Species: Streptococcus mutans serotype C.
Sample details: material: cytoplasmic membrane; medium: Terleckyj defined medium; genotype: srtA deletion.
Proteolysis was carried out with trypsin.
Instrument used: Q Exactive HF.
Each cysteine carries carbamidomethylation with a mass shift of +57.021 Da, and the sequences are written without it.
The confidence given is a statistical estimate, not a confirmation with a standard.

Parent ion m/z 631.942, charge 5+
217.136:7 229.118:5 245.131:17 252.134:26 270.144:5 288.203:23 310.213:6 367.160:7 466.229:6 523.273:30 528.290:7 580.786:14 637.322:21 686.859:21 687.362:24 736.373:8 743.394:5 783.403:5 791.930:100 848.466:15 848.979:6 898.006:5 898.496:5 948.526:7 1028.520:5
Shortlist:
1. LMVYTGAAGIDPATVLPLVIDAGTNREELR (fairly high)
Mods: none
Matched intensity: 94%
Protein match: Malolactic enzyme (IGS65_008360, A0AAX1K1Q5)
Position in protein: 164-193
Organism: Streptococcus mutans
Neutral mass: 3154.674 Da
Labelled peaks: y_14^2+ 791.930, y_9^2+ 523.273, internal PAT-H2O 252.134, y_12^2+ 13C 687.362, y_2 288.203, y_12^2+ 686.859, y_11^2+ 637.322, b_2 245.131, y_15^2+ 848.466, y_10^2+ 580.786, b_7 736.373, y_17^2+ 948.526, a_2 217.136, y_14^3+ 528.290, internal VLP 310.213, y_16^2+ 898.006, y_9-NH3 1028.520, y_13^2+ 743.394, y_14-NH3^2+ 783.403, internal PAT 270.144, internal ID 229.118